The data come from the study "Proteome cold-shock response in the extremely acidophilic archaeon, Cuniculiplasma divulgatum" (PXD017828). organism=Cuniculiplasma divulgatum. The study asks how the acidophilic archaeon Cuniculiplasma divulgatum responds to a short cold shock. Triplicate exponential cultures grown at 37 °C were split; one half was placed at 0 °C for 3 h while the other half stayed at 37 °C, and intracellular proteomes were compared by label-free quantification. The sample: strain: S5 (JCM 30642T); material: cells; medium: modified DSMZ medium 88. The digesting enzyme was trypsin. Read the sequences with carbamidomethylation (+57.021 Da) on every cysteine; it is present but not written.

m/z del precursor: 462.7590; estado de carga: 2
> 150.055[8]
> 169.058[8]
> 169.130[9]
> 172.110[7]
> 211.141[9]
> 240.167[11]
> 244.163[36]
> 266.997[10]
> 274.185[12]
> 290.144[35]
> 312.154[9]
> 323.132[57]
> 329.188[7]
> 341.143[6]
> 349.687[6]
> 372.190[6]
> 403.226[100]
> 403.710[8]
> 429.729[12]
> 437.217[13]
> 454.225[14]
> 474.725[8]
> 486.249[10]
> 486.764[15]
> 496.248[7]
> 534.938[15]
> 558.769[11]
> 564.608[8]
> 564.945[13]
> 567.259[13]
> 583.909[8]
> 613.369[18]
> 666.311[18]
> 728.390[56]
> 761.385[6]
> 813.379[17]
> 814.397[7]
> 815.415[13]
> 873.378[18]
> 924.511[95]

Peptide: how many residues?
Its length is 8 residues.

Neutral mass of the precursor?
923.503 Da; that is (m/z − 1.00728) times 2.

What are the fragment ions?
169.130: a2
274.185: y2
312.154: b3
403.226: y3
613.369: y5
728.390: y6
924.511: precursor

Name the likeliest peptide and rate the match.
{"VPDIPEVR": "almost certain"}